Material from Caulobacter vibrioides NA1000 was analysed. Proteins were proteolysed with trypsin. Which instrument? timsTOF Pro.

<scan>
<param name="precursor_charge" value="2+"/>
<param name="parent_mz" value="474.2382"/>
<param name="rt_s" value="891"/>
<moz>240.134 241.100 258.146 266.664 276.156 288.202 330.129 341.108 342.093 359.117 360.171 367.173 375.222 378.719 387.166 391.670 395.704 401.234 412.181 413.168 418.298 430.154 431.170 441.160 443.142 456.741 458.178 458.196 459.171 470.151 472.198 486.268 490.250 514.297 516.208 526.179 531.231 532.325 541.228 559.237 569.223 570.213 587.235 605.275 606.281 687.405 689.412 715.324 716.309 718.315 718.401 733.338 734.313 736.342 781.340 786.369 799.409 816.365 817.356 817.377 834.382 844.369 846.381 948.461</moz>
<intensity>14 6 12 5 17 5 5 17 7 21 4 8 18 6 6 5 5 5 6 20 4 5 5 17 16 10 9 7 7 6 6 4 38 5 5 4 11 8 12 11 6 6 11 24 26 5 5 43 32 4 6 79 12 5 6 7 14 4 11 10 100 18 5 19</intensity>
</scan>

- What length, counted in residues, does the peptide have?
  Number of residues: 8.

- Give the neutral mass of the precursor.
  The expression (m/z − 1.00728) × 2 evaluates to 946.462 Da.

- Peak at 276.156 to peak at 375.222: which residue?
  Between the peaks lies a gap of 99.066, matching valine (V), for which the residue mass is 99.068.

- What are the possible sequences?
  LTQDDVEK, probability 99%

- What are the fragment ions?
    258.146 y(2)-18
  276.156 y(2)
  330.129 internal DDV
  359.117 internal QDD
  367.173 y(6)^2
  375.222 y(3)
  459.171 internal DDVE
  490.250 y(4)
  605.275 y(5)
  715.324 y(6)-18
  716.309 y(6)-17
  733.338 y(6)
  816.365 y(7)-18
  817.356 y(7)-17
  834.382 y(7)

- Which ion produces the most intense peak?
  The annotation at m/z 834.382 is y(7), which stands for the last 7 residues (TQDDVEK), charge 1+.